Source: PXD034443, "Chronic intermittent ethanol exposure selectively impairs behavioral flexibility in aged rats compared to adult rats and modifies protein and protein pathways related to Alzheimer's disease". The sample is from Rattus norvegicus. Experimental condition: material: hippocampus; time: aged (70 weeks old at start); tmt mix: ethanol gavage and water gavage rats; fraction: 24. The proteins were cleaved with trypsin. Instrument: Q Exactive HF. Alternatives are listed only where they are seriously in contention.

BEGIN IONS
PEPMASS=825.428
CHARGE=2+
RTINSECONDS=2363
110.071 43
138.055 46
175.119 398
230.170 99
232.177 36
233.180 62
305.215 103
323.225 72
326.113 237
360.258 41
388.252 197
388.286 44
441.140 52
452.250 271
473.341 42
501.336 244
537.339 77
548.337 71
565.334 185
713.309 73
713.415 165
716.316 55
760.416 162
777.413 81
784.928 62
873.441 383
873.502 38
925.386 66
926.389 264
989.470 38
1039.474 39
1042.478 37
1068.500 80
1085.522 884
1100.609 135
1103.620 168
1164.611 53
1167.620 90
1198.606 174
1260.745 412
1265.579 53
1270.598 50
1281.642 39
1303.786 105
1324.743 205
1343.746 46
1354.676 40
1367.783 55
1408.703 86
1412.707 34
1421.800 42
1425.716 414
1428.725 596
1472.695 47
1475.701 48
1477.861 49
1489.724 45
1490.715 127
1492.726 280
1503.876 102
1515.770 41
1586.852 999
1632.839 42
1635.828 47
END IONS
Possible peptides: {"[TMTpro]-M[Oxidation]LPDK[TMTpro]DC[Trioxidation]R": "90%"}
Chemical formula: C55[13C]14H118N14[15N]4O23S2
Cleavages seen: 6 of 7
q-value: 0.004
Peak assignments: 175.12 (y1) | 326.11 (y2) | 441.14 (y3) | 873.44 (y4) | 1085.52 (y6) | 1198.61 (y7) | 452.25 (b1) | 565.33 (b2) | 777.41 (b4) | 1324.74 (b6) | 1068.50 (y6-NH3) | 501.34 (b2-CH4SO) | 713.42 (b4-CH4SO) | 1260.75 (b6-CH4SO) | 537.34 (a2) | 760.42 (int PDK[TMTpro]D) | 305.22 (whole tag)